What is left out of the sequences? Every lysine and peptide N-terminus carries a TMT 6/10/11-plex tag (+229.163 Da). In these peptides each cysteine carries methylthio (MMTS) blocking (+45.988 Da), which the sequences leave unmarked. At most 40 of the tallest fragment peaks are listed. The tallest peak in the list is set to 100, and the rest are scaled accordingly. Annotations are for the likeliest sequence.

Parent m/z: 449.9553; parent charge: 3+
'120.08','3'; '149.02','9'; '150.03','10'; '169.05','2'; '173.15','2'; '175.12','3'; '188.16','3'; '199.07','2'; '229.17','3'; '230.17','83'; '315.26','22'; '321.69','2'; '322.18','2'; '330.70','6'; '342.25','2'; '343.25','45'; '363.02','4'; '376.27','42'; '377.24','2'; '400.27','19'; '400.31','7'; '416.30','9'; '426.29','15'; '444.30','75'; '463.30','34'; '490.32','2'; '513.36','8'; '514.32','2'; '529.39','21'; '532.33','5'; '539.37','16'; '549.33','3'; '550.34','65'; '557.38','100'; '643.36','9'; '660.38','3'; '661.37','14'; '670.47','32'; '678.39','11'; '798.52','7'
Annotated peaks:
557.38	b3
230.17	cleaved tag
444.30	b2
550.34	y3
343.25	b1
376.27	y1
463.30	y2
670.47	b4
315.26	a1
529.39	a3
539.37	b3-H2O
426.29	b2-H2O
661.37	y4-NH3
678.39	y4
416.30	a2
798.52	b5
330.70	y4-H2O^2
532.33	y3-H2O
660.38	y4-H2O
Leading candidate: ITLLQSSK (99%)
PTMs: only the fixed ones
Formula: C55[13C]8H112N12[15N]2O17
Calculated mass: 1346.8539 Da
Intensity explained: 86%
Bonds covered: 7 of 7
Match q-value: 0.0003
Neutral mass: 1346.844 Da
Order not shown by the fragments: none

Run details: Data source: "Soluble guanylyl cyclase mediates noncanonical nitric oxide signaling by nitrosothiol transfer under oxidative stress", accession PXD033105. Organisms in this study: Mus musculus and Rattus norvegicus. Proteolysis was carried out with trypsin. Instrument for these spectra: Q Exactive HF.